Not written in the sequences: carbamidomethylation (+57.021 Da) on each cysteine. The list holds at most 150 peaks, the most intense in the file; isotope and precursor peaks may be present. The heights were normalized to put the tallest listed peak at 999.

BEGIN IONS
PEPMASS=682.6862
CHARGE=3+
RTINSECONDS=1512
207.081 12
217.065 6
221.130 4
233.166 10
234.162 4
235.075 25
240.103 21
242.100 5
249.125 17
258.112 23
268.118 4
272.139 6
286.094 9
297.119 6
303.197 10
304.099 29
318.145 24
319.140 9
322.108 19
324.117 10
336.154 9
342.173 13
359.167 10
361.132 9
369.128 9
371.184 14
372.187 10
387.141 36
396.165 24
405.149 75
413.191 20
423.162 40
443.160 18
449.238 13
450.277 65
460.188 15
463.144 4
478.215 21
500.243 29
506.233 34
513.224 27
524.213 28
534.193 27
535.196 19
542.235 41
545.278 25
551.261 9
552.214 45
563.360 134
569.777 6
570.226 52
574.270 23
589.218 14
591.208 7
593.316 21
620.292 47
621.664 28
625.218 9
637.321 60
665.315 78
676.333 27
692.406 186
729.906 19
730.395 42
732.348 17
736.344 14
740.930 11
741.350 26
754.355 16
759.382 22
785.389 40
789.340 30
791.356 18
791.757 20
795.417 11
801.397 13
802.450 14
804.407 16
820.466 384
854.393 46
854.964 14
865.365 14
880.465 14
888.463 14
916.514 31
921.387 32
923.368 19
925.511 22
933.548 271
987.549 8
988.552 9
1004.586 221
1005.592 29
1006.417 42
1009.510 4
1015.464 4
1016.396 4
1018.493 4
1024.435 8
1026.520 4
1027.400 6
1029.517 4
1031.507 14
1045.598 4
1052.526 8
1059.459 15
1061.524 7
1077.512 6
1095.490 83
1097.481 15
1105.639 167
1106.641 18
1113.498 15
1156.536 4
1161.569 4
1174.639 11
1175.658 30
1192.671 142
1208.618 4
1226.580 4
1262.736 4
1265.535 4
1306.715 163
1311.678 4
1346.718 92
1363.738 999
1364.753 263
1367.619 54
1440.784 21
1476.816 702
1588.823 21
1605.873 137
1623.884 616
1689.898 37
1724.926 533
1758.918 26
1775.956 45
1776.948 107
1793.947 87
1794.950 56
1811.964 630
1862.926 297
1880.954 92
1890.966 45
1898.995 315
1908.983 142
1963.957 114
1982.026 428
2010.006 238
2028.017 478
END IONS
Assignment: M(ox)SSTFIGNSTAIQELFKR
Match probability: 99%
Mods: oxidation on M1; Monoisotopic mass: 2045.0252 Da; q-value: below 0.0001
Fragment ions: a2 (207.08); b2-H2O (217.07); int TF-CO (221.13); b2 (235.08); int TF (249.13); b3-H2O (304.10); int STF-H2O (318.15); b3 (322.11); int STF (336.15); int IGNS (372.19); b4-H2O (405.15); b4 (423.16); int STFI (449.24); y3 (450.28); b5-H2O (552.21); y4 (563.36); b5 (570.23); b7-CH4SO (676.33); y5 (692.41); y13-H2O++ (729.91); y13-NH3++ (730.40); y6-H2O (802.45); y6 (820.47); y7-NH3 (916.51); y7 (933.55); y8-NH3 (987.55); y8-NH3 M+1 (988.55); y8 (1004.59); y8 M+1 (1005.59); b10-H2O (1024.44); b11-H2O (1095.49); y9 (1105.64); y9 M+1 (1106.64); b11 (1113.50); y10-H2O (1174.64); y10-NH3 (1175.66); y10 (1192.67); b12 (1226.58); y11 (1306.72); y12-NH3 (1346.72); y12 (1363.74); y12 M+1 (1364.75); y13 (1476.82); y14-H2O (1605.87); y14 (1623.88); y15 (1724.93); y16-H2O (1793.95); y16-H2O M+1 (1794.95); y16 (1811.96); y17-H2O (1880.95); y17 (1899.00)

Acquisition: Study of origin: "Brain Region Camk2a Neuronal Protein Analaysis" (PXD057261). Species of origin: Mus musculus. Sample details: extract: BONCAT-labelled protein enrichment (DBCO beads). Peptides were generated by digestion with trypsin. For these measurements the instrument was timsTOF Pro.